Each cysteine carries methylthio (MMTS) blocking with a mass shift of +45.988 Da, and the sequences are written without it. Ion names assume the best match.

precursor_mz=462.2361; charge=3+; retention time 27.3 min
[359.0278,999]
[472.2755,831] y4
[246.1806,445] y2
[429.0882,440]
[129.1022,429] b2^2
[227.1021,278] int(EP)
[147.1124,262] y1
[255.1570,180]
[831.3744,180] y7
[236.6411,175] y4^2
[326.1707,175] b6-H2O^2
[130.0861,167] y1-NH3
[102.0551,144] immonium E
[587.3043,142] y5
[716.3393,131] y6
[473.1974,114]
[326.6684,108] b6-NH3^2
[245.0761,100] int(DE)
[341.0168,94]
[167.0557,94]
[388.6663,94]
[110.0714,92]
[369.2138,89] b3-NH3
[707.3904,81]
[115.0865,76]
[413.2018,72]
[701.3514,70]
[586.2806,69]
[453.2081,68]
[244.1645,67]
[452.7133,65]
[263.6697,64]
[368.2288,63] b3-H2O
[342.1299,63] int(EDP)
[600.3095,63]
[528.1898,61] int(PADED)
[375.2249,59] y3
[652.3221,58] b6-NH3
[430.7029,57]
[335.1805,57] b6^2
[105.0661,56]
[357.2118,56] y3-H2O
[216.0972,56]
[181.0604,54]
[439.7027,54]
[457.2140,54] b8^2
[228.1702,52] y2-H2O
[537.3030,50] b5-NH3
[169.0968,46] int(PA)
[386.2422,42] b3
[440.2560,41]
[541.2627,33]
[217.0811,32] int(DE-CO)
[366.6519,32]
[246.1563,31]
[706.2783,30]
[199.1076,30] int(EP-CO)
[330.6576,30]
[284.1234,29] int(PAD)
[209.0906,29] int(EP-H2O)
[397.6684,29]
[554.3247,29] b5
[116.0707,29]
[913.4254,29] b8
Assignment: KKEPADEDPEVK, probability 99%
Modifications: none | Calculated mass: 1383.6882 Da | Share of listed intensity explained: 57% | Protein: Ino eighty subunit 4 (IES4, Q08561) | Organism: Saccharomyces cerevisiae | Measured neutral mass: 1383.686 Da | Stretches of unproven order: P4-A5

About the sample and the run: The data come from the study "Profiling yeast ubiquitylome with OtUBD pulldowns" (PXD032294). The material is from Saccharomyces cerevisiae. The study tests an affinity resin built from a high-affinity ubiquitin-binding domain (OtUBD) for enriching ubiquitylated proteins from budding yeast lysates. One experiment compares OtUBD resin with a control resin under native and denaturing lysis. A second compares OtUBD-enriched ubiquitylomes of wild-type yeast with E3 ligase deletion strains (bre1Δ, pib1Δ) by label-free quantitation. Experimental condition: material: whole cell lysate, affinity pulldown eluate; medium: YPD; time: mid-exponential phase. Cleavage enzyme: trypsin. Measurements were performed with Q Exactive as the instrument.